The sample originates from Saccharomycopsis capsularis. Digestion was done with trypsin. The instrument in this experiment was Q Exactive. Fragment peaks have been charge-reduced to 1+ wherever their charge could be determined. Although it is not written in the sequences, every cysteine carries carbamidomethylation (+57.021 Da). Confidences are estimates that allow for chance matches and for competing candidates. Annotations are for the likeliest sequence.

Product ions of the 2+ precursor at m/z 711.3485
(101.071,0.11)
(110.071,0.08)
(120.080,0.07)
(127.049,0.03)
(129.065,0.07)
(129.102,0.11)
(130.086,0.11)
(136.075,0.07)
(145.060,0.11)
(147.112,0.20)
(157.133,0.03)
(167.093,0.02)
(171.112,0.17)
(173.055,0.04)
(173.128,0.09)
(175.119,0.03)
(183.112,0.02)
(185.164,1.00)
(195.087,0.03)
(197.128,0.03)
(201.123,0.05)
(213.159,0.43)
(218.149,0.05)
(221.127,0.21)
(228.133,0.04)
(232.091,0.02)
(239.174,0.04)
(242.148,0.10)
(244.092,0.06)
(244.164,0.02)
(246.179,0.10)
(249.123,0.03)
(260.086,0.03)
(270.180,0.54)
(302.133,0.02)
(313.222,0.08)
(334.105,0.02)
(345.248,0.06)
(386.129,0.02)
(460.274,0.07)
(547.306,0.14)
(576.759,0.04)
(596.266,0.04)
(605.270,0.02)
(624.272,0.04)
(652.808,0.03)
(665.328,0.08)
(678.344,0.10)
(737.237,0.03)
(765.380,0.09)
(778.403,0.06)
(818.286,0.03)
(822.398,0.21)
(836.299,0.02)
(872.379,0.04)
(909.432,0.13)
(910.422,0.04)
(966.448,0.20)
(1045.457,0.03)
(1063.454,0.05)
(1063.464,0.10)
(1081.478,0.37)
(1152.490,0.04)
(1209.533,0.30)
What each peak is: int GA-CO at 101.071 | int GS-H2O at 127.049 | int GA at 129.065 | y1-H2O at 129.102 | y1-NH3 at 130.086 | int GS at 145.060 | y1 at 147.112 | int LG at 171.112 | int N[Deamidated]G at 173.055 | a2 at 185.164 | b2 at 213.159 | int SGS at 232.091 | int LGA at 242.148 | int GAN[Deamidated] at 244.092 | y2 at 246.179 | int N[Deamidated]GS at 260.086 | b3 at 270.180 | int SDV at 302.133 | int MSD at 334.105 | y3 at 345.248 | y4 at 460.274 | y5 at 547.306 | y12 2+ at 576.759 | y13-H2O 2+ at 596.266 | y13 2+ at 605.270 | y14-H2O 2+ at 652.808 | y6 at 678.344 | y7 at 765.380 | y8 at 822.398 | y9 at 909.432 | y10 at 966.448 | y11-H2O at 1063.464 | y11 at 1081.478 | y13 at 1209.533
Candidate peptides: {"VLGAN[Deamidated]GSGSMSDVVK": 0.99}
PTMs: deamidation on N5; Elemental formula: C58H100N16O23S; Calculated mass: 1420.6868 Da; Precursor mass error: -3.1 ppm; Protein: Uncharacterized protein (DASC09_026390, A0AAV5QL13); Protein positions: 296-310; Neutral mass: 1420.682 Da